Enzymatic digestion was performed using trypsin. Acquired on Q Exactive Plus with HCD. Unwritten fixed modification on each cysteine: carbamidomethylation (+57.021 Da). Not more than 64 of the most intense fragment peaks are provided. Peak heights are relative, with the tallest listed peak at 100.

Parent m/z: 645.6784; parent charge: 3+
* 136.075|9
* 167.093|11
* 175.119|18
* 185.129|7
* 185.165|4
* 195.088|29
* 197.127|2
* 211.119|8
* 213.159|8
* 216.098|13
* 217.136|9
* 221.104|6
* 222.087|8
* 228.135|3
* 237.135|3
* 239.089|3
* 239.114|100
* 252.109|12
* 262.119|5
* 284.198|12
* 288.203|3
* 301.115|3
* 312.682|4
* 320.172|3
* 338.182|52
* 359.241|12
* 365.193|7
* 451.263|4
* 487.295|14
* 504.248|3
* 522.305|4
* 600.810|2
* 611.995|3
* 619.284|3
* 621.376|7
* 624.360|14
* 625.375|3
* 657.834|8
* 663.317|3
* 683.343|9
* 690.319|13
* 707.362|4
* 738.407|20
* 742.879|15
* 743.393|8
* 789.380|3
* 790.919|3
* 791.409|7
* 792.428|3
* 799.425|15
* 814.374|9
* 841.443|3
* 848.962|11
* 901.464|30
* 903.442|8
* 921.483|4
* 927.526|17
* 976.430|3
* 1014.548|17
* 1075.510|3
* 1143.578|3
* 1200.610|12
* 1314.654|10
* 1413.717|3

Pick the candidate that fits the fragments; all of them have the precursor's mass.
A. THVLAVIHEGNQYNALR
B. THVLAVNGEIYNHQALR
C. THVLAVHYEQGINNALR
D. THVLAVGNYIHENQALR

Best fit: B
Looking at matched b and y ions, we get 15 for A, 26 for B, 17 for C and 18 for D.

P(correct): 0.99
Explained peaks: immonium Y (136.075); y1 (175.119); internal-LA (185.129); internal-VL-CO (185.165); a2 (211.119); internal-VL (213.159); b2-H2O (221.104); internal-HV (237.135); b2 (239.114); internal-NH (252.109); internal-VLA (284.198); y2 (288.203); internal-NGE (301.115); y5++ (312.682); b3-H2O (320.172); b3 (338.182); y3 (359.241); b4 (451.263); y4 (487.295); b5 (522.305); y10++ (600.810); y16+++ (611.995); b6 (621.376); y5 (624.360); y11++ (657.834); y12++ (707.362); y6 (738.407); y13++ (742.879); y14-NH3++ (790.919); b8 (792.428); y14++ (799.425); y15++ (848.962); y7 (901.464); b9 (921.483); y8 (1014.548); y9 (1143.578); y10 (1200.610); y11 (1314.654); y12 (1413.717)